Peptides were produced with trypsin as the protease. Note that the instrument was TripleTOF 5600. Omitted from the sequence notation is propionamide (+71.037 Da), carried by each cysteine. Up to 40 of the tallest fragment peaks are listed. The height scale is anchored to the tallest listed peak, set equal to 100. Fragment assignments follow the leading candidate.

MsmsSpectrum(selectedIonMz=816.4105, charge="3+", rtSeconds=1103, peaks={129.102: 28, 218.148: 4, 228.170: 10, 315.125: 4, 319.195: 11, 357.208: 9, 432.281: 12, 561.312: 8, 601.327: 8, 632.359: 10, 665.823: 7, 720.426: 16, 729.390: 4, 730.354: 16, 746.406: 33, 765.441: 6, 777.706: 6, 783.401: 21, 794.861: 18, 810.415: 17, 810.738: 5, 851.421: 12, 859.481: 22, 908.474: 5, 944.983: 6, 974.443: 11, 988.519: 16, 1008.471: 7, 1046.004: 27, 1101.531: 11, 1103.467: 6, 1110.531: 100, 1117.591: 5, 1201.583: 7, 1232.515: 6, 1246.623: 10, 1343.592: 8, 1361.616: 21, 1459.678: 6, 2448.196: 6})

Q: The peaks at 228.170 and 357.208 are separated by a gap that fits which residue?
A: A difference of 129.038 is observed; it matches glutamate (E), residue mass 129.043.

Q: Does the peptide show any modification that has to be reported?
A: No, none to report.

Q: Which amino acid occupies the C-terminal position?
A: K, lysine.

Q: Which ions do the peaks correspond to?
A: y2 at 218.148; y3 at 319.195; y4 at 432.281; y6 at 632.359; y7 at 746.406; y8 at 859.481; y9 at 988.519; y10 at 1117.591; y11 at 1246.623; y12 at 1361.616; y18 2+ at 1046.004; y19 2+ at 1110.531; b2 at 228.170; b3 at 357.208; b10 at 1201.583; b11 2+ at 665.823; b12 at 1459.678; b12 2+ at 730.354; b13 2+ at 794.861; b14 2+ at 851.421; b17 2+ at 1008.471; y1-H2O at 129.102; y7-NH3 at 729.390; y19-H2O 2+ at 1101.531; parent-H2O 3+ at 810.415; parent-NH3 3+ at 810.738

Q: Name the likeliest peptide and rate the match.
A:
#1 VKETTERLEDEEEINAELTAK | 99%

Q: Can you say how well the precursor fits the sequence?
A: Since the calculated m/z is 816.4098, the error works out to +0.9 ppm.

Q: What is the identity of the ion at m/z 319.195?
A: It is y3 at m/z 319.195: the last 3 residues (TAK), charge 1+.